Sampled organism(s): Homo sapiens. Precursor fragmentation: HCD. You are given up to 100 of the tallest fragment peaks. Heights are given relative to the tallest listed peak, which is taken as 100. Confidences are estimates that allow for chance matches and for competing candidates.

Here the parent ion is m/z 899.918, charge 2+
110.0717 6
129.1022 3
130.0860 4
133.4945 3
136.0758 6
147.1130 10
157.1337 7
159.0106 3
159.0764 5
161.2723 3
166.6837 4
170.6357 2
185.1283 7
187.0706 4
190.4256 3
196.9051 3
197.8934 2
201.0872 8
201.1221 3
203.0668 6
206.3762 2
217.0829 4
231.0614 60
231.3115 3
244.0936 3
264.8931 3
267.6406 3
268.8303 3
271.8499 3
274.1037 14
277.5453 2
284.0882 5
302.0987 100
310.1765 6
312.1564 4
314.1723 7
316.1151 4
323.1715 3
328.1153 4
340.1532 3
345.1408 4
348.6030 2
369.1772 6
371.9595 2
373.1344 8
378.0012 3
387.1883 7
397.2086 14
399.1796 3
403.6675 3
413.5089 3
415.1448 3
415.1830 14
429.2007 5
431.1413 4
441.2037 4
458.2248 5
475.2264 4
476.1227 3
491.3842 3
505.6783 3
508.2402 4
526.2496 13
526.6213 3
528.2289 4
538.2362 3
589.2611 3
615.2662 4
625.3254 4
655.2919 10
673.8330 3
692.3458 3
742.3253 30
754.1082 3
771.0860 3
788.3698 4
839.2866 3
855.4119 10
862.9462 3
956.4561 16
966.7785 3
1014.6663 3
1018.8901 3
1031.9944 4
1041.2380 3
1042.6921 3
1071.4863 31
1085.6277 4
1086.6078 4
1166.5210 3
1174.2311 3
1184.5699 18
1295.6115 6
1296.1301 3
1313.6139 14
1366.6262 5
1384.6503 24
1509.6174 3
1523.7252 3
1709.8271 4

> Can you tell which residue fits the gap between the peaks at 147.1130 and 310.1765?
Gap 163.0635: tyrosine (Y), residue mass 163.0633.

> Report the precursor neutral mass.
Taking the proton mass 1.00728 off the m/z and then multiplying by 2 gives 1797.821 Da.

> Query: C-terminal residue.
Residue: lysine (K).

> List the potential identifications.
DDAIAELDTLSEESYK
Estimated probability: 0.99

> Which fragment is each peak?
129.1022 [y1-H2O] | 130.0860 [y1-NH3] | 136.0758 [immonium Y] | 147.1130 [y1] | 157.1337 [internal-AI-CO] | 159.0764 [internal-DA-CO] | 185.1283 [internal-AI] | 187.0706 [internal-DA] | 201.0872 [internal-AE] | 201.1221 [internal-LS] | 203.0668 [a2] | 217.0829 [internal-DT] | 231.0614 [b2] | 274.1037 [a3] | 284.0882 [b3-H2O] | 302.0987 [b3] | 310.1765 [y2] | 314.1723 [internal-IAE] | 387.1883 [a4] | 397.2086 [y3] | 415.1830 [b4] | 429.2007 [internal-AELD] | 508.2402 [y4-H2O] | 526.2496 [y4] | 615.2662 [b6] | 655.2919 [y5] | 742.3253 [y6] | 855.4119 [y7] | 956.4561 [y8] | 1071.4863 [y9] | 1184.5699 [y10] | 1295.6115 [y11-H2O] | 1313.6139 [y11] | 1384.6503 [y12]

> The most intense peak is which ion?
m/z 302.0987 is identified as b3, representing the first 3 residues (DDA), charge 1+.

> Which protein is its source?
14-3-3 protein epsilon (YWHAE, P62258), residues 200 to 215.